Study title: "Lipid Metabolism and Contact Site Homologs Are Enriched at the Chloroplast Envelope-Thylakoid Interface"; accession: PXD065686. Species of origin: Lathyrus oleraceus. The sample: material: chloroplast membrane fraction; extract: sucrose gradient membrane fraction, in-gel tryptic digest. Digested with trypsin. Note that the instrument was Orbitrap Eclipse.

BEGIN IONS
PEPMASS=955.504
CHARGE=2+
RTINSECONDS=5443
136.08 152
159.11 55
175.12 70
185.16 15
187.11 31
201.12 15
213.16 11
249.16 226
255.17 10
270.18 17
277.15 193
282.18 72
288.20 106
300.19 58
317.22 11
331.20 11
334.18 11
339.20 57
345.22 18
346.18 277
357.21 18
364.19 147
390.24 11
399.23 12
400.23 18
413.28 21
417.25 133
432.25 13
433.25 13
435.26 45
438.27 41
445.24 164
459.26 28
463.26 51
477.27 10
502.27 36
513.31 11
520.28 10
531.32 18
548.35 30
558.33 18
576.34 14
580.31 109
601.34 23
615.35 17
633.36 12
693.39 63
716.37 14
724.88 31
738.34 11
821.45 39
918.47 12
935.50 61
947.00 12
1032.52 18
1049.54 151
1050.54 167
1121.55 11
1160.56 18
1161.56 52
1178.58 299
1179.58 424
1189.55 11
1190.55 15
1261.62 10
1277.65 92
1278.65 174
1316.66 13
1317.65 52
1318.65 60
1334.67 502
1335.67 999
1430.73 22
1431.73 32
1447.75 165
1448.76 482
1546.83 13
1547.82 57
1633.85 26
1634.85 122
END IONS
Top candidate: YLSVLGVENNQLYELR
Assignment confidence: very strong
Mods: none
Formula: C86H136N22O27
Monoisotopic mass: 1908.9945 Da
Intensity explained: 66%
Neutral mass: 1908.993 Da
Explained peaks: {"175.12": "y1", "288.20": "y2", "417.25": "y3", "580.31": "y4", "693.39": "y5", "821.45": "y6", "935.50": "y7", "1049.54": "y8", "1178.58": "y9", "1277.65": "y10", "1334.67": "y11", "1447.75": "y12", "1546.83": "y13", "1633.85": "y14", "277.15": "b2", "364.19": "b3", "463.26": "b4", "576.34": "b5", "633.36": "b6", "918.47": "y7-NH3", "1032.52": "y8-NH3", "1160.56": "y9-H2O", "1161.56": "y9-NH3", "1316.66": "y11-H2O", "1317.65": "y11-NH3", "1430.73": "y12-NH3", "346.18": "b3-H2O", "445.24": "b4-H2O", "558.33": "b5-H2O", "615.35": "b6-H2O", "249.16": "a2", "435.26": "a4", "548.35": "a5", "947.00": "parent-NH3^2", "159.11": "int. SV-CO", "185.16": "int. VL-CO", "187.11": "int. SV", "201.12": "int. LS", "213.16": "int. VL", "270.18": "int. VLG", "282.18": "int. LSV-H2O", "300.19": "int. LSV", "357.21": "int. SVLG", "413.28": "int. LSVL", "136.08": "Y immonium", "1050.54": "y8 isotope", "1179.58": "y9 isotope", "1318.65": "y11-NH3 isotope", "1431.73": "y12-NH3 isotope"}